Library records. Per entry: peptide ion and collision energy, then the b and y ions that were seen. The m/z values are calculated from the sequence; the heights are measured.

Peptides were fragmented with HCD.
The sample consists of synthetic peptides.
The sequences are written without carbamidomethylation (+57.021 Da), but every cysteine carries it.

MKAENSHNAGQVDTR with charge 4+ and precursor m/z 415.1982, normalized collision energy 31
1040.458 21 "b10+"
912.399 6 "b8+"
798.356 106 "b7+"
675.342 5 "y6+"
661.297 12 "b6+"
618.321 15 "y5+"
584.762 92 "b11++"
520.733 252 "b10++"
492.222 153 "b9++"
490.262 218 "y4+"
460.222 7 "b4+"
456.703 235 "b8++"
443.204 16 "y12+++"
400.190 17 "y11+++"
399.682 58 "b7++"
391.194 682 "y3+"
347.491 12 "b10+++"
331.180 26 "b3+"
328.484 20 "b9+++"
304.805 48 "b8+++"
276.167 999 "y2+"
260.143 99 "b2+"
245.635 30 "y4++"
196.100 7 "y3++"
175.119 81 "y1+"

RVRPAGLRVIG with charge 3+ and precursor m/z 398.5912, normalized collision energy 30
782.488 815 "y8+"
685.436 473 "y7+"
614.398 999 "y6+"
557.377 188 "y5+"
519.333 868 "y10++"
503.325 70 "b9++"
469.798 214 "y9++"
453.791 65 "b8++"
444.293 156 "y4+"
412.278 134 "b3+"
391.748 385 "y8++"
375.740 400 "b7++"
319.198 173 "b6++"
256.177 256 "b2+"
206.643 999 "b3++"
189.123 588 "y2+"

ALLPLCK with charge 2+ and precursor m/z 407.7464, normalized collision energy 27
743.448 14 "y6+"
630.364 390 "y5+"
517.280 999 "y4+"
420.228 82 "y3+"
315.686 111 "y5++"
307.143 298 "y2+"
298.213 50 "b3+"
259.144 123 "y4++"
185.128 524 "b2+"
147.113 164 "y1+"

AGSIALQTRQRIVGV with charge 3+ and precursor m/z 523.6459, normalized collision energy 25
749.447 193 "y14++"
726.426 7 "b14++"
720.936 218 "y13++"
697.915 9 "b13++"
677.420 181 "y12++"
671.420 3 "y6+"
648.381 2 "b12++"
620.878 999 "y11++"
585.359 237 "y10++"
528.817 51 "y9++"
513.303 2 "b6+"
464.788 17 "y8++"
414.264 6 "y7++"
400.219 9 "b5+"
329.182 21 "b4+"
216.098 52 "b3+"
175.108 7 "y2+"
129.066 46 "b2+"
118.086 5 "y1+"

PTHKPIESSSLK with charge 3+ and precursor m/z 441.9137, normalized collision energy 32
988.567 165 "y9+"
860.472 999 "y8+"
803.441 225 "b7+"
763.420 195 "y7+"
650.336 405 "y6+"
613.841 85 "y11++"
563.317 78 "y10++"
521.293 322 "y5+"
489.256 41 "b9++"
464.262 129 "b4+"
434.261 134 "y4+"
430.740 102 "y8++"
402.224 112 "b7++"
347.229 133 "y3+"
337.703 55 "b6++"
336.167 90 "b3+"
281.161 51 "b5++"
260.197 115 "y2+"
199.108 130 "b2+"
147.113 768 "y1+"

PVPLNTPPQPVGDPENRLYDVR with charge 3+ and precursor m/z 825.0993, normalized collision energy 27
1161.601 100 "y9+"
1139.085 364 "y20++"
1100.555 75 "b20++"
1090.558 60 "y19++"
1034.016 402 "y18++"
976.995 219 "y17++"
926.471 999 "y16++"
877.945 134 "y15++"
765.389 106 "y13++"
622.356 47 "b6+"
581.304 448 "y9++"
274.187 726 "y2+"
197.128 226 "b2+"
175.119 59 "y1+"

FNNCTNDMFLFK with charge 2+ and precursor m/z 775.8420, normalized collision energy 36
1289.565 81 "y10+"
1175.522 122 "y9+"
1015.492 261 "y8+"
914.444 246 "y7+"
866.310 48 "b7+"
800.401 169 "y6+"
751.283 23 "b6+"
685.374 304 "y5+"
554.334 436 "y4+"
536.192 28 "b4+"
407.265 421 "y3+"
376.162 124 "b3+"
294.181 999 "y2+"
262.119 676 "b2+"
147.113 581 "y1+"

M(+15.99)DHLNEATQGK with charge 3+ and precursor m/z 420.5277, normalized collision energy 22
756.298 199 "b6+"
633.320 238 "y6+"
627.255 125 "b5+"
556.770 61 "y10++"
513.213 76 "b4+"
504.278 514 "y5+"
433.241 999 "y4+"
414.171 82 "b7++"
400.129 51 "b3+"
378.653 285 "b6++"
332.193 118 "y3+"
314.131 215 "b5++"
252.642 62 "y5++"
217.124 69 "y4++"
204.134 177 "y2+"
147.113 23 "y1+"

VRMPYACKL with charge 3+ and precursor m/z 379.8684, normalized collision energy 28
878.401 6 "b7+"
751.381 55 "y6+"
718.370 15 "b6+"
654.328 83 "y5+"
647.333 166 "b5+"
519.765 39 "y8++"
491.265 395 "y4+"
484.270 42 "b4+"
420.228 220 "y3+"
387.217 999 "b3+"
376.194 26 "y6++"
359.689 6 "b6++"
260.197 271 "y2+"
256.177 413 "b2+"
246.136 25 "y4++"
242.639 26 "b4++"
194.112 171 "b3++"
132.102 23 "y1+"
128.592 2 "b2++"

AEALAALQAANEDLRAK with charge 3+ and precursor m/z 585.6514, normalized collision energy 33
1370.739 26 "y13+"
1299.702 44 "y12+"
1228.664 102 "y11+"
1153.585 13 "b12+"
1115.580 308 "y10+"
987.522 560 "y9+"
916.485 393 "y8+"
845.448 260 "y7+"
842.455 16 "y16++"
777.934 236 "y15++"
742.415 125 "y14++"
731.405 87 "y6+"
685.873 428 "y13++"
650.354 268 "y12++"
640.366 13 "b7+"
614.836 212 "y11++"
602.362 96 "y5+"
558.294 148 "y10++"
527.282 30 "b6+"
494.265 54 "y9++"
487.335 286 "y4+"
458.746 27 "y8++"
456.245 37 "b5+"
423.227 18 "y7++"
385.208 54 "b4+"
374.251 60 "y3+"
366.206 4 "y6++"
301.685 3 "y5++"
272.124 537 "b3+"
244.171 4 "y4++"
218.150 35 "y2+"
201.087 999 "b2+"
147.113 24 "y1+"